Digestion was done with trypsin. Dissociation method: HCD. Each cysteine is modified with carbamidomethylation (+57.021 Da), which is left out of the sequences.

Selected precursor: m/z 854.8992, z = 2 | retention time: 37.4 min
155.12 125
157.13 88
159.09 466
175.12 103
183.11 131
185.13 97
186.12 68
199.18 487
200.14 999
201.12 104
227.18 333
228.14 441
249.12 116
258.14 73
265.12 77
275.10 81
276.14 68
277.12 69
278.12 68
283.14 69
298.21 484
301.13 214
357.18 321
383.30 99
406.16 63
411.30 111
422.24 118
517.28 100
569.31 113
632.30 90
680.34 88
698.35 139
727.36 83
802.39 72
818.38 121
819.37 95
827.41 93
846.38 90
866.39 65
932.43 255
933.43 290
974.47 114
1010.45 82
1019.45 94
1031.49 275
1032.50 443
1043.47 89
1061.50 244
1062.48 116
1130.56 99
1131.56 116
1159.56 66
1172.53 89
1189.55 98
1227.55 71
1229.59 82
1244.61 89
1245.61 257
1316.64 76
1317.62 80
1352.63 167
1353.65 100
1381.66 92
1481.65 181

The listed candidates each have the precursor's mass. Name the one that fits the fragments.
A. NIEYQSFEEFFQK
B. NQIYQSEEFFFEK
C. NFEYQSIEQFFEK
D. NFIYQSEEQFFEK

A, namely NIEYQSFEEFFQK. The b and y ions that match come to 11 for A, 1 for B, 2 for C and 3 for D.

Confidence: 99%
Matched peaks: 200.14 a2, 228.14 b2, 357.18 b3, 1061.50 y8, 1481.65 y11, 1352.63 y10, 698.35 y5, 422.24 y3, 974.47 y7, 569.31 y4, 1189.55 y9, 827.41 y6, 846.38 prec-17^2, 1043.47 y8-18, 1172.53 y9-17, 680.34 y5-18, 258.14 y2-17, 406.16 FEE internal